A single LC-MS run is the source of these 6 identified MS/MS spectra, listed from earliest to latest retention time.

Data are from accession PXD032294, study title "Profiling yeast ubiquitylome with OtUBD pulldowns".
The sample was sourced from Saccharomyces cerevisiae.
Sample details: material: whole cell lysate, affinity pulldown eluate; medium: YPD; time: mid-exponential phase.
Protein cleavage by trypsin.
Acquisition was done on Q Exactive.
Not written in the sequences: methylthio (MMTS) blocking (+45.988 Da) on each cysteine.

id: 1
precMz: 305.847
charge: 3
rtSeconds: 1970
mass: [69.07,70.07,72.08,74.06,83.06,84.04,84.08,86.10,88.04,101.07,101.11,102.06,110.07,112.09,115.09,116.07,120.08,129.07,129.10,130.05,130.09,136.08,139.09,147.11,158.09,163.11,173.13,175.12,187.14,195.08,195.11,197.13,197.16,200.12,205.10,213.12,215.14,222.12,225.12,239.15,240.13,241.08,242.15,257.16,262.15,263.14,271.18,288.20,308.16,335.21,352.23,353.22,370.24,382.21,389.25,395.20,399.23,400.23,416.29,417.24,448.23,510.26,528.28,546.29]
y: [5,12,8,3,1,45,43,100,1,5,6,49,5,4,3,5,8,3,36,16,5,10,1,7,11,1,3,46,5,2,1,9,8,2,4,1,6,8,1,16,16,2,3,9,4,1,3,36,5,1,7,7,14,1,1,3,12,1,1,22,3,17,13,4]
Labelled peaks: y1 (175.12), y2 (288.20), y3 (417.24), y4 (546.29), b2 (257.16), b3 (370.24), y1-NH3 (158.09), y2-NH3 (271.18), y3-H2O (399.23), y3-H2O++ (200.12), y4-H2O (528.28), b2-H2O (239.15), b2-NH3 (240.13), b2-H2O++ (120.08), b3-H2O (352.23), b3-NH3 (353.22), a1 (101.11), int. QL (242.15), Imm-E-H2O (84.04), Imm-K-NH3 (84.08), Imm-L/I (86.10), Imm-Q (101.07), Imm-E (102.06), Imm-R-NH3 (112.09)
Possible peptides:
* KQLEEIR [0.99]
Share of listed intensity explained: 69%; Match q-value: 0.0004; Organism: Saccharomyces cerevisiae

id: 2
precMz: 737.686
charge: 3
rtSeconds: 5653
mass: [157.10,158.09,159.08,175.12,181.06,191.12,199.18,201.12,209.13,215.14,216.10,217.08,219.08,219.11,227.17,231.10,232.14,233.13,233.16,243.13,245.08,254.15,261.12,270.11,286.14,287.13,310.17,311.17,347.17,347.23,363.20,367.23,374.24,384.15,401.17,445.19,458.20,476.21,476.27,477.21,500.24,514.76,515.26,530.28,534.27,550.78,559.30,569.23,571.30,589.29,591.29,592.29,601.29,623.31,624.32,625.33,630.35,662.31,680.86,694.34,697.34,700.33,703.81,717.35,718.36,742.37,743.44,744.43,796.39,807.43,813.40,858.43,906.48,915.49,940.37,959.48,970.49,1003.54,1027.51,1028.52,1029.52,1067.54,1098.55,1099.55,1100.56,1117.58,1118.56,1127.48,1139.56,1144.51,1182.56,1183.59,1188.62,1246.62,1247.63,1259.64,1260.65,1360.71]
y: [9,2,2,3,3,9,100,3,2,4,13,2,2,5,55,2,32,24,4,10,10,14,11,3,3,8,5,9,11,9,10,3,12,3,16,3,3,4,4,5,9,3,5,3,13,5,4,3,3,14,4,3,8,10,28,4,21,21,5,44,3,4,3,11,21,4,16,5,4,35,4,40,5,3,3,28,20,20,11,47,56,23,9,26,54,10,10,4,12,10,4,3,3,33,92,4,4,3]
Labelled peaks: y3 (347.23), y4 (476.27), y5 (623.31), y6 (694.34), y7 (807.43), y8 (970.49), y9 (1067.54), y9++ (534.27), y10 (1182.56), b2 (227.17), b5 (571.30), b7 (742.37), b8 (813.40), b11 (1144.51), y5-CH4SO (559.30), y6-CH4SO (630.35), y8-CH4SO (906.48), y9-CH4SO (1003.54), b8-NH3 (796.39), b11-NH3 (1127.48), a2 (199.18)
Possible peptides:
* LIENTGNASEDPYIAM(ox)ESLK [0.99]
Share of listed intensity explained: 31%; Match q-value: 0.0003; Organism: Saccharomyces cerevisiae

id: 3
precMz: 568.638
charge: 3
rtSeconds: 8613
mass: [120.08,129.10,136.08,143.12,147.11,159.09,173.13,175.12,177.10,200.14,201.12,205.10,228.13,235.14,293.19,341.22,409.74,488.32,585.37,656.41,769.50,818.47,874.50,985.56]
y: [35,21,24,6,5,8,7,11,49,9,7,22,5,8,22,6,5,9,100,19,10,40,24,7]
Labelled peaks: y1 (175.12), y4 (488.32), y5 (585.37), y5++ (293.19), y6 (656.41), y7 (769.50), y9 (985.56), b2 (205.10), a2 (177.10), int. LS-CO (173.13), int. LS (201.12), Imm-F (120.08)
Possible peptides:
* GFETNGLSEIAPSILR [0.90]
Share of listed intensity explained: 65%; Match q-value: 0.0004; Organism: Saccharomyces cerevisiae

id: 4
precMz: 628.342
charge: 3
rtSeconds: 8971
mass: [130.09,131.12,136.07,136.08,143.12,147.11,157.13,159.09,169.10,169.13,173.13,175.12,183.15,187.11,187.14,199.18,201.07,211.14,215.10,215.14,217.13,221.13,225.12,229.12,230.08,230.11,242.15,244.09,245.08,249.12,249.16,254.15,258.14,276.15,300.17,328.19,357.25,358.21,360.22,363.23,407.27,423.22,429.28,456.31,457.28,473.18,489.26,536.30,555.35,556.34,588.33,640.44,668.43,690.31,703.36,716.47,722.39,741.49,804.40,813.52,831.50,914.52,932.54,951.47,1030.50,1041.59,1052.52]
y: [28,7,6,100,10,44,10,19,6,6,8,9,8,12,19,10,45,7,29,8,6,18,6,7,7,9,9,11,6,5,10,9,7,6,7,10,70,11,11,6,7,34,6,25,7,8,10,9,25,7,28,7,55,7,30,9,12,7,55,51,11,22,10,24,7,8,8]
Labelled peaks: y1 (147.11), y3 (360.22), y4 (489.26), y5 (588.33), y6 (703.36), y7 (804.40), y8 (951.47), y9 (1052.52), b5 (555.35), b6 (668.43), b7 (831.50), b8 (932.54), y1-NH3 (130.09), b2-NH3 (211.14), b8-H2O (914.52), a6 (640.44), int. VD-CO (187.11), int. VD (215.10), int. TF-CO (221.13), int. DL (229.12), int. EN (244.09), int. TF (249.12), int. VDL (328.19), Imm-Y (136.08)
Possible peptides:
* KVVDLLYTFTDVENVK [0.99]
Share of listed intensity explained: 51%; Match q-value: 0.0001; Organism: Saccharomyces cerevisiae

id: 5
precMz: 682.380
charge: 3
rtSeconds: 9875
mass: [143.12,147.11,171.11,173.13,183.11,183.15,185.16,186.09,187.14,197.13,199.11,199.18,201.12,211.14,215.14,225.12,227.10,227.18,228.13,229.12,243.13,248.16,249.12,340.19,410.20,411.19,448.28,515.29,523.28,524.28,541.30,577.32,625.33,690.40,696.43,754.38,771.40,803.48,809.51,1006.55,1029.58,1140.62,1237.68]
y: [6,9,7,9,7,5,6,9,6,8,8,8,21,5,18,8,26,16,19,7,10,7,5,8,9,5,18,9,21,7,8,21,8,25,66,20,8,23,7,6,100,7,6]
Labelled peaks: y1 (147.11), y2 (248.16), y4 (448.28), y5 (577.32), y6 (690.40), y9 (1029.58), y9++ (515.29), b2 (243.13), b5 (541.30), y10-NH3 (1140.62), b2-H2O (225.12), b4-H2O (410.20), b4-NH3 (411.19), b5-H2O (523.28), b7-H2O (771.40), a2 (215.14), int. TV-CO (173.13), int. TV-H2O (183.11), int. AN (186.09), int. PE-CO (199.11), int. LL-CO (199.18), int. TV (201.12), int. PE (227.10), int. LL (227.18), int. NL (228.13), int. FT (249.12), int. PEL (340.19)
Possible peptides:
* ELANLFTVQPELLESLTK [0.99]
Share of listed intensity explained: 68%; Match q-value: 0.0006; Organism: Saccharomyces cerevisiae

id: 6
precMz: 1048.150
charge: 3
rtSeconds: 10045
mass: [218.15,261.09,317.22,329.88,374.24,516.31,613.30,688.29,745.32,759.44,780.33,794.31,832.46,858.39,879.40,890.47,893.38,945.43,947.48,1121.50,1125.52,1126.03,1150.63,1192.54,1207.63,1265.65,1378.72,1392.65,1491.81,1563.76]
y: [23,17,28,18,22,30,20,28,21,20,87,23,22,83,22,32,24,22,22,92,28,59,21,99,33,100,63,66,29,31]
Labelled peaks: y3 (317.22), y4 (374.24), y6 (516.31), y8 (780.33), y9 (879.40), y11 (1121.50), y12 (1192.54), y14 (1392.65), y23++ (1125.52), b2 (261.09), b7 (794.31), b8 (893.38), y23++ 13C (1126.03)
Possible peptides:
* EMLCSALVPSGPGYEGISIANQVCDAAGAVK [0.90]
Share of listed intensity explained: 50%; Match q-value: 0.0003; Organism: Saccharomyces cerevisiae